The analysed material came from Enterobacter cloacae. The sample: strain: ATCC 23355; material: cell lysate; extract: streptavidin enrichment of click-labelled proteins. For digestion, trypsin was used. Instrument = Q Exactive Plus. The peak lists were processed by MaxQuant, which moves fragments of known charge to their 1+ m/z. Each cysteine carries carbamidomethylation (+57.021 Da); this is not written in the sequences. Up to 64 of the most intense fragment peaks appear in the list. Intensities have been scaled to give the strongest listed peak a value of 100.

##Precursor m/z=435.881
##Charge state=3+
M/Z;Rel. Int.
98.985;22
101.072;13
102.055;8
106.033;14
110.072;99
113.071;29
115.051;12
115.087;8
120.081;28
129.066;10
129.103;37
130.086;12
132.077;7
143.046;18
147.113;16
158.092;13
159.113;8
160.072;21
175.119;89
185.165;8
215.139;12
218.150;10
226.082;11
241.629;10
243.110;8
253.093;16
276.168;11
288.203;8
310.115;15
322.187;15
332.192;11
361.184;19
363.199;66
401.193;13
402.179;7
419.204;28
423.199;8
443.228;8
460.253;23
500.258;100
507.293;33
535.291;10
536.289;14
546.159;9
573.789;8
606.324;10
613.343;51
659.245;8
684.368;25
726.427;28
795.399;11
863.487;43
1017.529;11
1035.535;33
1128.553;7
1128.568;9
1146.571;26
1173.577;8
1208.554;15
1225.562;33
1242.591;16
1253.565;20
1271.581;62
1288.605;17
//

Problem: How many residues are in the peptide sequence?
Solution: It contains 11 residues.

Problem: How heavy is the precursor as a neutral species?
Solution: In daltons, 1304.621, from (m/z − 1.00728) × 3.

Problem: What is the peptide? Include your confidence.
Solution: (+27.99)-NQGDHLLHSTR
Certainty: 85%

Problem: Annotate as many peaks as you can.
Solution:
* 500.258 = y4
* 110.072 = imm. H
* 175.119 = y1
* 363.199 = y3
* 613.343 = y5
* 863.487 = y7
* 1035.535 = y9
* 726.427 = y6
* 1146.571 = y10-NH3
* 143.046 = b1
* 253.093 = b2-H2O
* 310.115 = b3-H2O
* 101.072 = imm. Q
* 158.092 = y1-NH3
* 115.051 = a1
* 276.168 = y2
* 1017.529 = y9-H2O
* 241.629 = y4-H2O²⁺
* 243.110 = a2
* 423.199 = GDHL internal
* 573.789 = y10-NH3²⁺